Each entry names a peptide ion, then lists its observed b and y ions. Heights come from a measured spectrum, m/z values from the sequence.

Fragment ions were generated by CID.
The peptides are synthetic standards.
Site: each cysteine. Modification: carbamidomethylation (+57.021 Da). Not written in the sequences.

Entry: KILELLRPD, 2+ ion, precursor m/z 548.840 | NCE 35
855.493:100 <y7>
968.578:56 <y8>
742.409:35 <y6>
482.321:32 <b8^2+>
866.582:31 <b7>
500.283:30 <y4>
613.367:26 <y5>
433.795:19 <b7^2+>
231.098:18 <y2>
387.199:16 <y3>
710.481:12 <b6>
597.397:10 <b5>
484.313:9 <b4>
242.186:8 <b2>
355.270:7 <b3>
428.250:3 <y7^2+>
963.635:3 <b8>
242.660:2 <b4^2+>
371.708:2 <y6^2+>

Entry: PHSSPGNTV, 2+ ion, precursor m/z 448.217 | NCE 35
390.198:100 <y4>
677.300:52 <b7>
219.134:43 <y2>
778.348:30 <b8>
409.183:26 <b4>
487.251:26 <y5>
322.151:9 <b3>
574.283:9 <y6>
563.257:4 <b6>

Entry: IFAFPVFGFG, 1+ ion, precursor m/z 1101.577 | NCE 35
1026.545:100 <b9>
623.319:59 <y6>
822.455:31 <b7>
879.476:30 <b8>
770.387:28 <y7>
675.386:27 <b6>
841.424:7 <y8>
427.198:3 <y4>
479.265:3 <b4>
988.493:3 <y9>
576.318:1 <b5>

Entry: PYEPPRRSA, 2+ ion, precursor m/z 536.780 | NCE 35
342.201:100 <y6^2+>
492.257:14 <b8^2+>
390.166:13 <b3>
333.188:10 <y3>
683.395:10 <y6>
261.123:9 <b2>
448.741:7 <b7^2+>
406.722:2 <y7^2+>
488.254:2 <y8^2+>
489.289:2 <y4>
293.675:1 <y5^2+>
740.373:1 <b6>

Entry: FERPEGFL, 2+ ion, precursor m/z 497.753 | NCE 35
432.206:100 <b7^2+>
863.405:58 <b7>
718.388:26 <y6>
433.219:24 <b3>
562.287:23 <y5>
716.336:11 <b6>
277.118:10 <b2>
659.315:10 <b5>
279.170:5 <y2>
336.192:2 <y3>
424.219:2 <y7^2+>
465.234:2 <y4>
847.431:2 <y7>
330.161:1 <b5^2+>

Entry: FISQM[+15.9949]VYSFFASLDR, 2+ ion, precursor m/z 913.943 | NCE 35
855.436:100 <y7>
708.367:49 <y6>
1105.531:44 <y9>
885.417:29 <b7>
942.468:29 <y8>
783.867:20 <y13^2+>
1204.600:18 <y10>
561.299:14 <y5>
490.262:12 <y4>
722.354:10 <b6>
1119.518:10 <b9>
1351.635:10 <y11>
740.350:9 <y12^2+>
1337.623:9 <b11>
1266.586:8 <b10>
840.409:6 <y14^2+>
972.450:6 <b8>
1652.766:5 <b14>
403.230:4 <y3>
623.286:4 <b5>
676.321:4 <y11^2+>
1566.726:4 <y13>
471.738:2 <y8^2+>
553.269:2 <y9^2+>
1424.656:2 <b12>
1537.740:2 <b13>